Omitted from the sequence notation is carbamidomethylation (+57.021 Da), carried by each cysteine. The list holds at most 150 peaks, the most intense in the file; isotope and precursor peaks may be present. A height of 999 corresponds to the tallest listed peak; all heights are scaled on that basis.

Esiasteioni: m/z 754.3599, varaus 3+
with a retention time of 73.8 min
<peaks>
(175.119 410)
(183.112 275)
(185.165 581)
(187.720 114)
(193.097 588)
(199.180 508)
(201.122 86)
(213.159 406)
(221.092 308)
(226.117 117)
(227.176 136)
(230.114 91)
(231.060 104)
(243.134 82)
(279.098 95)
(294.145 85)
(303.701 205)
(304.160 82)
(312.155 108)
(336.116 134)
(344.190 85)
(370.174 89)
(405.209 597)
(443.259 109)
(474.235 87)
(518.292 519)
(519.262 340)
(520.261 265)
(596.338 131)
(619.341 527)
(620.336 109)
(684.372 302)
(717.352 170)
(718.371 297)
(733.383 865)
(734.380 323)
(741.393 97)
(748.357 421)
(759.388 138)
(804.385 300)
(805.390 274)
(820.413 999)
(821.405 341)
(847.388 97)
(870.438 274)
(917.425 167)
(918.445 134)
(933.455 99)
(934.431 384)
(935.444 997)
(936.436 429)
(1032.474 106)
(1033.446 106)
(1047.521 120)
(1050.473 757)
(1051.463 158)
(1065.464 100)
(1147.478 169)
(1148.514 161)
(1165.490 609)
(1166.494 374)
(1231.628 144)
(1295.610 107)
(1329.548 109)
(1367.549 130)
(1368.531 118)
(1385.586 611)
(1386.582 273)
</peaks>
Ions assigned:
y(1)	175.119
GY-CO internal	193.097
a(2)	199.180
GY internal	221.092
b(2)	227.176
TAG internal	230.114
DD internal	231.060
YD internal	279.098
y(2)	304.160
GYD internal	336.116
y(3)	405.209
y(4)	518.292
b(7)-H2O	596.338
y(5)	619.341
y(6)	733.383
y(6)+i	734.380
precursor-H2O^3	748.357
y(7)	820.413
y(8)-H2O	917.425
y(8)	935.444
y(9)-H2O	1032.474
y(9)-NH3	1033.446
y(9)	1050.473
y(10)-H2O	1147.478
y(10)	1165.490
y(10)+i	1166.494
y(12)	1385.586
y(12)+i	1386.582
Candidate sequences:
  LIGTTAGYVGYDDN(+0.98)SNTLTER | 0.95
Theoretical neutral mass: 2260.0495 Da | Precursor mass error: +3.7 ppm | Bonds covered: 12 of 20

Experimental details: This sample is of Streptococcus mutans serotype C origin. Sample conditions: material: cytoplasmic membrane; medium: Terleckyj defined medium; genotype: srtA deletion. The proteins were cleaved with trypsin. Instrument used: Q Exactive HF.